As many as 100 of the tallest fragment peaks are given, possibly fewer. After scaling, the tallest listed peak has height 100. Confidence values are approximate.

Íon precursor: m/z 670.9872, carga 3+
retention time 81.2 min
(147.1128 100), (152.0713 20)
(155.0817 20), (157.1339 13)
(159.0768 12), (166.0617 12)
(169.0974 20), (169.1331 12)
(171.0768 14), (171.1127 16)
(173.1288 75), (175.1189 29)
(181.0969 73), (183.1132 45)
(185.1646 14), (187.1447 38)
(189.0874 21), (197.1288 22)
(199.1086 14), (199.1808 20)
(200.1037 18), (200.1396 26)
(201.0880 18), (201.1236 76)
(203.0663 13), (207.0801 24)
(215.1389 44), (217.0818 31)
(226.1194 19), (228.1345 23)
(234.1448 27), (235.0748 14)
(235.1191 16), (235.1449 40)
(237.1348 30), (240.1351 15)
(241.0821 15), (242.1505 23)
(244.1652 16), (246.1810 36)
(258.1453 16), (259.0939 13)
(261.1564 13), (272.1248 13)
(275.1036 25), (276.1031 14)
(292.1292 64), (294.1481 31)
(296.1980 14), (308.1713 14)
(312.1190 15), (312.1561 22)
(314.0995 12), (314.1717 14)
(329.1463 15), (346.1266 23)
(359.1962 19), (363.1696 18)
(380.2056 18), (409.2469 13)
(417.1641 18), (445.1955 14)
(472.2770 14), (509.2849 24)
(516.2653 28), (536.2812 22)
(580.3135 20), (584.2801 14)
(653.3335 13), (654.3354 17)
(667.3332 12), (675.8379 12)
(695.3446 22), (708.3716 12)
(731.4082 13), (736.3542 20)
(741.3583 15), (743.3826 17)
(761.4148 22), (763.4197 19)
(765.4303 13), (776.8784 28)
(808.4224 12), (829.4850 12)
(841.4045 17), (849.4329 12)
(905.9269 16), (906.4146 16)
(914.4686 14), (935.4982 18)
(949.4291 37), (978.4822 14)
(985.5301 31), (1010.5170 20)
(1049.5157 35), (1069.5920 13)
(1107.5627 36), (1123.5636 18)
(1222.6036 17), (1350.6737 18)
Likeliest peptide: ISEEAMQEQAERAEYVK - firm
Modified residues: none
Elemental formula: C84H135N23O32S
Monoisotopic mass: 2009.9364 Da
Error: +1.7 ppm
Cleavages seen: 11 of 16
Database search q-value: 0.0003
Protein match: Cytochrome c oxidase assembly factor 7 homolog (coa-7, Q23450)
Position in protein: 5-21
Measured neutral mass: 2009.940 Da
Order taken from the database: E8-E11, R12-E14
Matched peaks:
147.1128 y_1+
173.1288 a_2+
183.1132 b_2-H2O+
201.1236 b_2+
246.1810 y_2+
312.1561 b_3-H2O+
329.1463 int(EQA)
346.1266 int(SEE)
409.2469 y_3+
417.1641 int(SEEA)
667.3332 y_11-NH3++
675.8379 y_11++
741.3583 y_12++
765.4303 y_6+
776.8784 y_13++
841.4045 y_14++
905.9269 y_15++
949.4291 y_16++
1222.6036 y_10+
1350.6737 y_11+

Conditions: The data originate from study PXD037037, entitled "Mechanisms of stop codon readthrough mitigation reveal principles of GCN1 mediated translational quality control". The study's record names Caenorhabditis elegans and Homo sapiens. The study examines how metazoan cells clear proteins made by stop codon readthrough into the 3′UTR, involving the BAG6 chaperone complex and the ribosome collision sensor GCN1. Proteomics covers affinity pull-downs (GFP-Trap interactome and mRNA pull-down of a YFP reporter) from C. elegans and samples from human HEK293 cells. Cleaved with trypsin. MS/MS on Q Exactive HF, fragmentation by HCD.